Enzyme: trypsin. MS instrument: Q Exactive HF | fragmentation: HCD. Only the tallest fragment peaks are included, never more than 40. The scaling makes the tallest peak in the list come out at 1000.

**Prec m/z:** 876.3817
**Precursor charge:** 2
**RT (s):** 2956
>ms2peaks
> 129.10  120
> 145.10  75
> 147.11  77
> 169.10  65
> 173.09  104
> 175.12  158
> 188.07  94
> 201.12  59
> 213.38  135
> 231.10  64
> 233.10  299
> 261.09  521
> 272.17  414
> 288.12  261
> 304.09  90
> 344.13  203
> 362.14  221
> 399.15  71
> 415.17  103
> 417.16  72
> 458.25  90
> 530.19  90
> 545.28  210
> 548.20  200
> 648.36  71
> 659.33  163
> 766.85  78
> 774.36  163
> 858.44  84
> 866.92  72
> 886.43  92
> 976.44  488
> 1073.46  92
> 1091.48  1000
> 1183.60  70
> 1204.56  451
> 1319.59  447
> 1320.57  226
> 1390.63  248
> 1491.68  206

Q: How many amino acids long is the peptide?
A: A total of 15 residues.

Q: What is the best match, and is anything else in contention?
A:
1. METADIDTTN(+0.98)NSWPR	95%

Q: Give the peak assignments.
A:
175.12  y1 +R
272.17  y2 +P
458.25  y3 +W
545.28  y4 +S
659.33  y5 +N
774.36  y6 +N(+0.98)
976.44  y8 +TT
1091.48  y9 +D
1204.56  y10 +I
1319.59  y11 +D
1390.63  y12 +A
1491.68  y13 +T
261.09  b2 +ME
362.14  b3 +T
548.20  b5 +AD
1073.46  y9-H2O
344.13  b3-H2O
415.17  b4-H2O
530.19  b5-H2O
233.10  a2
145.10  int. TA-CO
173.09  int. TA
231.10  int. ET
288.12  int. TAD
417.16  int. ETAD

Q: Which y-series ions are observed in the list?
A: y1, y2, y3, y4, y5, y6, y8, y9, y10, y11, y12 and y13.